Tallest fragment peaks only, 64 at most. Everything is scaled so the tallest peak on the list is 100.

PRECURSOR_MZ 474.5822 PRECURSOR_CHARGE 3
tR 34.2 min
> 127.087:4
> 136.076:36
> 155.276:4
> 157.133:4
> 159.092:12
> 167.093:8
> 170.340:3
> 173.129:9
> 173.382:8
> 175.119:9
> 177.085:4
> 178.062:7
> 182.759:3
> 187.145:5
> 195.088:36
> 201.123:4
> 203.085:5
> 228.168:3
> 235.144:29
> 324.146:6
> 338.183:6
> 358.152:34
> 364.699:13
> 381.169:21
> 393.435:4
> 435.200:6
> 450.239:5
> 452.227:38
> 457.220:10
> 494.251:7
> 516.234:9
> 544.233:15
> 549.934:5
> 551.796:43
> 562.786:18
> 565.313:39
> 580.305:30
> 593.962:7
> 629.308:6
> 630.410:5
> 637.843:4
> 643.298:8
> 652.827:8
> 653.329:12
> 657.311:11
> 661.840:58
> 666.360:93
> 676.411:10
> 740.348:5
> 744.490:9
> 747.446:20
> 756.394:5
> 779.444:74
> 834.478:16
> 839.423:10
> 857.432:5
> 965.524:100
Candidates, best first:
1) VYGHWITINYR	99%
Elemental formula: C68H96N18O16; Mass error: -0.3 ppm; Backbone bonds with an ion: 10 of 10; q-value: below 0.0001; Species: Ferrimicrobium acidiphilum; Measured neutral mass: 1420.725 Da; Residues the ladder does not order: none
Assignments:
- 175.119: y1
- 338.183: y2
- 452.227: y3
- 565.313: y4
- 666.360: y5
- 779.444: y6
- 965.524: y7
- 551.796: y8^2+
- 580.305: y9^2+
- 661.840: y10^2+
- 457.220: b4
- 643.298: b5
- 756.394: b6
- 857.432: b7
- 435.200: y3-17
- 652.827: y10-18^2+
- 653.329: y10-17^2+
- 839.423: b7-18
- 235.144: a2
- 167.093: int GH-28
- 195.088: int GH
- 324.146: int HW
- 358.152: int YGH
- 381.169: int GHW
- 494.251: int GHWI
- 544.233: int YGHW
- 136.076: immonium Y
- 159.092: immonium W
Probably mixed in: LSALLTAMK, charge 2, m/z 474.28; its peaks: b2 201.123, y4 450.239, y6 676.411, y7 747.446, y8 834.478

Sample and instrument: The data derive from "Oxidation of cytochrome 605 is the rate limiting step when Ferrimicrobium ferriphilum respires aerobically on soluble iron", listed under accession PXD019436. Sample from Ferrimicrobium acidiphilum DSM 19497. Sample details: strain: DSM 19497; material: cells. Cleavage enzyme: trypsin. Spectra from Orbitrap Fusion, fragmentation method HCD.